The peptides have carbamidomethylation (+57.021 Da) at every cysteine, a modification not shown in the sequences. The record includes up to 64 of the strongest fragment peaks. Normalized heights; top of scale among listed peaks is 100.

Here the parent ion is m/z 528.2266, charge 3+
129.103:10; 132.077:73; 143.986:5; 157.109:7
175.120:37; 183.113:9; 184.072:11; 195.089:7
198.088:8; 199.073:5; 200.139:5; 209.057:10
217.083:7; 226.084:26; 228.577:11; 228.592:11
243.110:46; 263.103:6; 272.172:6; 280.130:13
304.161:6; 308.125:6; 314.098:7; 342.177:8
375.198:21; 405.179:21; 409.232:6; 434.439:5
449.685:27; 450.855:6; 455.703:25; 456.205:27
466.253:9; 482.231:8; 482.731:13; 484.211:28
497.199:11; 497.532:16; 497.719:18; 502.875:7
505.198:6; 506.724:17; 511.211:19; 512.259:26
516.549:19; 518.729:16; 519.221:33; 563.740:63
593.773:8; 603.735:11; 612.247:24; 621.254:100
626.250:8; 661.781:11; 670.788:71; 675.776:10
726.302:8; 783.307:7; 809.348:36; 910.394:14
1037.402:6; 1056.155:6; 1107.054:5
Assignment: NQVDSETHCHAER - very strong
Mods: only the fixed ones
Calculated monoisotopic mass: 1581.6590 Da
Intensity explained: 53%
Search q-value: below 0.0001
Observed mass: 1581.658 Da
Order not shown by the fragments: N1-Q2, S5-E6, H8-C9
Peaks accounted for:
129.103:10 = none; 132.077:73 = none; 143.986:5 = none; 157.109:7 = y_1-H2O
175.120:37 = y_1; 183.113:9 = none; 184.072:11 = none; 195.089:7 = none
198.088:8 = none; 199.073:5 = internal SE-H2O; 200.139:5 = none; 209.057:10 = none
217.083:7 = internal SE; 226.084:26 = b_2-NH3; 228.577:11 = none; 228.592:11 = none
243.110:46 = b_2; 263.103:6 = none; 272.172:6 = none; 280.130:13 = none
304.161:6 = y_2; 308.125:6 = none; 314.098:7 = none; 342.177:8 = b_3
375.198:21 = y_3; 405.179:21 = y_6(2+); 409.232:6 = none; 434.439:5 = none
449.685:27 = none; 450.855:6 = none; 455.703:25 = y_7(2+); 456.205:27 = y_7(2+) isotope
466.253:9 = none; 482.231:8 = none; 482.731:13 = none; 484.211:28 = none
497.199:11 = none; 497.532:16 = none; 497.719:18 = none; 502.875:7 = none
505.198:6 = none; 506.724:17 = none; 511.211:19 = none; 512.259:26 = y_4
516.549:19 = none; 518.729:16 = none; 519.221:33 = none; 563.740:63 = y_9(2+)
593.773:8 = none; 603.735:11 = none; 612.247:24 = y_10-H2O(2+); 621.254:100 = y_10(2+)
626.250:8 = none; 661.781:11 = y_11-H2O(2+); 670.788:71 = y_11(2+); 675.776:10 = none
726.302:8 = y_12-NH3(2+); 783.307:7 = none; 809.348:36 = y_6; 910.394:14 = y_7
1037.402:6 = none; 1056.155:6 = none; 1107.054:5 = none

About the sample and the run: Sample organism: Homo sapiens. The sample: material: stress granule immunoprecipitate; genotype: FUS P525L; treatment: anti-GFP pull-down (GFP-G3BP1); stress: sodium arsenite 0.5 mM. Digestion enzyme: trypsin. The peptide ions were fragmented by HCD; the mass spectrometer was Orbitrap Exploris 480.